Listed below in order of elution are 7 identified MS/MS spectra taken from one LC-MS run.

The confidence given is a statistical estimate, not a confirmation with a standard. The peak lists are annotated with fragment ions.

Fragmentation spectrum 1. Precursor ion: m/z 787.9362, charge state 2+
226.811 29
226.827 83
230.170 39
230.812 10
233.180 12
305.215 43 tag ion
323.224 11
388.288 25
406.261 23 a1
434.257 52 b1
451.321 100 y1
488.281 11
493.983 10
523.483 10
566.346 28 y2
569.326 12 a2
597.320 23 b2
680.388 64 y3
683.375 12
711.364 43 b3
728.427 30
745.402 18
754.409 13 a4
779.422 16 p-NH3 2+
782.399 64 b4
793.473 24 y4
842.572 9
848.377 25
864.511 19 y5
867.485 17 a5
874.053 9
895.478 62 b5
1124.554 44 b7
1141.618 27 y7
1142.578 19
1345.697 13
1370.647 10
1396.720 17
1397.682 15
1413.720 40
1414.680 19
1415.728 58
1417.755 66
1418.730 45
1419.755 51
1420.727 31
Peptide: [TMTpro]-EYNAINDK[TMTpro] (almost certain)

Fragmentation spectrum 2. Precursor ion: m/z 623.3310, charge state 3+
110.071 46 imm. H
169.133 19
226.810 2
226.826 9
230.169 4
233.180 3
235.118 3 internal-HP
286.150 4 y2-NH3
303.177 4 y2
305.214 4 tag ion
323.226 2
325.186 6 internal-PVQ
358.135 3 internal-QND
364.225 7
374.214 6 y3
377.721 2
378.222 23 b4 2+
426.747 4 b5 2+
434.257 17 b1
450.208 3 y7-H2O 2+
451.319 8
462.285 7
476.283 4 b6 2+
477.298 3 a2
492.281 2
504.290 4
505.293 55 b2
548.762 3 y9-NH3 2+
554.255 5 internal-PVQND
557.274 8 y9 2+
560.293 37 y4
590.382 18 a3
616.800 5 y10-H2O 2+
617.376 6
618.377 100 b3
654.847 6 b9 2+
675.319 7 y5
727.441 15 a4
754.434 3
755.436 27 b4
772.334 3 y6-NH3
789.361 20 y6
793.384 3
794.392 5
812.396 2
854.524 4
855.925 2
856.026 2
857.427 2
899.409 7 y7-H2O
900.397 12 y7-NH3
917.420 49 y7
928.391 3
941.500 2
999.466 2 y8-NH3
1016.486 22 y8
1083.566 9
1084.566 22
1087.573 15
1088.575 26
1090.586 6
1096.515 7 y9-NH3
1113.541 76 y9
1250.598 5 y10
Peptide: [TMTpro]-EALHPVQNDWAQR (almost certain)

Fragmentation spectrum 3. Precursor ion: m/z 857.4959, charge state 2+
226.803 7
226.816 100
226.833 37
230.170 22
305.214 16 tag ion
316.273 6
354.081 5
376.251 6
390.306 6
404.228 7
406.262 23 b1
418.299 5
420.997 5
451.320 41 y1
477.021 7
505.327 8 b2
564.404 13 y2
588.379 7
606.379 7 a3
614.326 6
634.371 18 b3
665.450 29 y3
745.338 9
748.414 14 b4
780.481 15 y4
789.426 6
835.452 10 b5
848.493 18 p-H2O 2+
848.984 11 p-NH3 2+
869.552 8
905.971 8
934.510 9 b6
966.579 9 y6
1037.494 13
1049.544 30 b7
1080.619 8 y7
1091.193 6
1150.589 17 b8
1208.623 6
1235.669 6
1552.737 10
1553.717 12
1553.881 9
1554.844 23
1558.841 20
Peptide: [TMTpro]-TVENSVDTLK[TMTpro] (almost certain)

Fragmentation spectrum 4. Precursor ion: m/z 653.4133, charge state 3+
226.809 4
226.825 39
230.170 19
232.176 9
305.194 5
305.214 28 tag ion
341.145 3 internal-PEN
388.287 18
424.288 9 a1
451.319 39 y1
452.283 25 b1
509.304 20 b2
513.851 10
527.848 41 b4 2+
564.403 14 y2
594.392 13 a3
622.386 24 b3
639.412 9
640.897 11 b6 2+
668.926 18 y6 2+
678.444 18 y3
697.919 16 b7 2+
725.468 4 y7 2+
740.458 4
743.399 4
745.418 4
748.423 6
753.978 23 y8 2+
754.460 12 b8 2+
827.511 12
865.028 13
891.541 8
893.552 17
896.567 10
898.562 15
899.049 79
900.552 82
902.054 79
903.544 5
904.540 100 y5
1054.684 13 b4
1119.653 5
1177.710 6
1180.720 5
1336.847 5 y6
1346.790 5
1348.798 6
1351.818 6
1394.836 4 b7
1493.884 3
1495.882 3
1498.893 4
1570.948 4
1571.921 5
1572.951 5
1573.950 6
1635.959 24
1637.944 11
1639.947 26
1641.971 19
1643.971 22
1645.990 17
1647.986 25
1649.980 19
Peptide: [TMTpro]-FGIK[TMTpro]PENLK[TMTpro] (almost certain)

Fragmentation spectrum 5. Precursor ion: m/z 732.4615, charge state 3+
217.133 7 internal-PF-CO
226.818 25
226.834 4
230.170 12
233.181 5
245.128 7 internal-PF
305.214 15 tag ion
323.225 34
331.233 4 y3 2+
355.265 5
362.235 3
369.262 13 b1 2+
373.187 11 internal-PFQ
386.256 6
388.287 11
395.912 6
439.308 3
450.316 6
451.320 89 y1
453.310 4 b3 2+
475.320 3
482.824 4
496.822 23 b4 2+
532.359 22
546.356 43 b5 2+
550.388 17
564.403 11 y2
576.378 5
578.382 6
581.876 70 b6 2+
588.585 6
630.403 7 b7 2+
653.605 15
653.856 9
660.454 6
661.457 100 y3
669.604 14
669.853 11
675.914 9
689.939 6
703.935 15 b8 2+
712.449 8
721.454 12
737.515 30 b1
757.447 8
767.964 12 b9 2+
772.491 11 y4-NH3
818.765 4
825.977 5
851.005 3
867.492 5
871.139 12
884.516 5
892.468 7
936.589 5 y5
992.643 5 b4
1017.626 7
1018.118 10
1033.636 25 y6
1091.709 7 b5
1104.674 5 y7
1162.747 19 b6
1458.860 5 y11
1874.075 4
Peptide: [TMTpro]-K[TMTpro]PASVAPFQPLK[TMTpro] (almost certain)

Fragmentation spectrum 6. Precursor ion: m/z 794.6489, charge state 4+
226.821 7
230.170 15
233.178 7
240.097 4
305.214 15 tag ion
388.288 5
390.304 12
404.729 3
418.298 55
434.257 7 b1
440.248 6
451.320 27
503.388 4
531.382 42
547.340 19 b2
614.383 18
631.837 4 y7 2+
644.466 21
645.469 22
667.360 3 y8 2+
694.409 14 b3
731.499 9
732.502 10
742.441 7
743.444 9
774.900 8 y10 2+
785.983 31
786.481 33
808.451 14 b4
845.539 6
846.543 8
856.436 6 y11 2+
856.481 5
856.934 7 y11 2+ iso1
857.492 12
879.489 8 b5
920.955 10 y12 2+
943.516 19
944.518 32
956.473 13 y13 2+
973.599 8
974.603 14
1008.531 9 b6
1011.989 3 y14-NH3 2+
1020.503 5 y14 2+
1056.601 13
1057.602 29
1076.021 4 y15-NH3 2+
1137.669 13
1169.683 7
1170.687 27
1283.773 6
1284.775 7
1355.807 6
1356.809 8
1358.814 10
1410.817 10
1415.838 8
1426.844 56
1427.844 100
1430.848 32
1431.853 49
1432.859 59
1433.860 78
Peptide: [TMTpro]-ELFNAEQQAEYSQAYK[TMTpro]EEYAR (highly likely)
Looks chimeric with: [TMTpro]-LILSNQYK[TMTpro]/2 at m/z 793.99, with 451.32 [y1], 531.38 [b2], 614.38 [y2], 644.47 [b3], 731.50 [b4], 742.44 [y3], 845.54 [b5], 856.48 [y4], 943.52 [y5], 973.60 [b6], 1056.60 [y6], 1169.68 [y7]

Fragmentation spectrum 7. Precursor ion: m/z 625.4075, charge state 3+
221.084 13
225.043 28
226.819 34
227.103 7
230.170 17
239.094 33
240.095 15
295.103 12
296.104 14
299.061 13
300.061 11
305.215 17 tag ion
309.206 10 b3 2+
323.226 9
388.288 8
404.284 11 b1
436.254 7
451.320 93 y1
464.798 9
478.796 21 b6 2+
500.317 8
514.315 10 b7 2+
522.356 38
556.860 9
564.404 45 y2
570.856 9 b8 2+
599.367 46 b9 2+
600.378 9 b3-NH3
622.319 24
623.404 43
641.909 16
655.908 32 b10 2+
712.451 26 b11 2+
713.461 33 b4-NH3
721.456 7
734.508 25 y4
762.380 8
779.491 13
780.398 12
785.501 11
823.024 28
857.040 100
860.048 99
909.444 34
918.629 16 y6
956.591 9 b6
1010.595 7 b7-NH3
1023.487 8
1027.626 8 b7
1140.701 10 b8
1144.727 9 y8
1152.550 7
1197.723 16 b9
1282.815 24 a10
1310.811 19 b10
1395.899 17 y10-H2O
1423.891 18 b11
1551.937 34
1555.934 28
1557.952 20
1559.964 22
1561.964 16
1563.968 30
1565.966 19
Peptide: [TMTpro]-VGRLPEALGILK[TMTpro] (almost certain)

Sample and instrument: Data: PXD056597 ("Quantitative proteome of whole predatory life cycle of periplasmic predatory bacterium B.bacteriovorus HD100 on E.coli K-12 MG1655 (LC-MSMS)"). Sample organism: Bdellovibrio bacteriovorus HD100. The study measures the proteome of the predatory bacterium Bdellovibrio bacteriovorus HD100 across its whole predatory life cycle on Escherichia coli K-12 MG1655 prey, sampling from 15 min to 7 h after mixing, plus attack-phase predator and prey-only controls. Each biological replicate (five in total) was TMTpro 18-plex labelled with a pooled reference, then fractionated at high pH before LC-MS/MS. Experimental condition: strain: HD100 and K-12 MG1655; material: cell pellet; genotype: wild type; medium: Ca/HEPES buffer. The digest was prepared with trypsin. The instrument was Orbitrap Fusion Lumos.